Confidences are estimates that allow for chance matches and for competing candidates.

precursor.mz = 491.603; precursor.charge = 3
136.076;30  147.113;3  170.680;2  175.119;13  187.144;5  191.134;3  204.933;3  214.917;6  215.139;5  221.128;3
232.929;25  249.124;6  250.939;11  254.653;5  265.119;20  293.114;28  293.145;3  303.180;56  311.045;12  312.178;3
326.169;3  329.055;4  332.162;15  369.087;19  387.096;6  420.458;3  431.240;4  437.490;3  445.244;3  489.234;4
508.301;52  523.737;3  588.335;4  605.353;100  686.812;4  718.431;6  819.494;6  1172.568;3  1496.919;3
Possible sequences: {"YEITFTLPPVHR": "secure, 99%"}
Elemental formula: C70H105N17O18
Calculated mass: 1471.7823 Da
Intensity explained: 70%
Cleavages seen: 6 of 11
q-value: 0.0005
Protein match: Adipose-secreted signaling protein (ADISSP, Q9GZN8)
Location: 64-75
Taxon: Homo sapiens
Labelled peaks:
136.076;30 [imm. Y]  147.113;3 [n/a]  170.680;2 [n/a]  175.119;13 [y1]  187.144;5 [internal IT-CO]  191.134;3 [n/a]  204.933;3 [n/a]  214.917;6 [n/a]  215.139;5 [internal IT]  221.128;3 [internal TF-CO]
232.929;25 [n/a]  249.124;6 [internal TF]  250.939;11 [n/a]  254.653;5 [y4(2+)]  265.119;20 [a2]  293.114;28 [b2]  293.145;3 [n/a]  303.180;56 [y5(2+)]  311.045;12 [n/a]  312.178;3 [y2]
326.169;3 [n/a]  329.055;4 [n/a]  332.162;15 [n/a]  369.087;19 [n/a]  387.096;6 [n/a]  420.458;3 [n/a]  431.240;4 [internal PPVH]  437.490;3 [n/a]  445.244;3 [n/a]  489.234;4 [b4-H2O]
508.301;52 [y4]  523.737;3 [n/a]  588.335;4 [n/a]  605.353;100 [y5]  686.812;4 [n/a]  718.431;6 [y6]  819.494;6 [n/a]  1172.568;3 [n/a]  1496.919;3 [n/a]

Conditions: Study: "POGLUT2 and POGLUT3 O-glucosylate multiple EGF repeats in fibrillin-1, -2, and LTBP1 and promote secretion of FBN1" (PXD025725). Source species: Homo sapiens. Recorded for this sample: strain: HEK293T; material: recombinant protein purified from conditioned medium; genotype: POGLUT2 and POGLUT3 double knockout; protein: FBN1 N-terminal fragment. Digestion: trypsin. Measured on Q Exactive (HCD).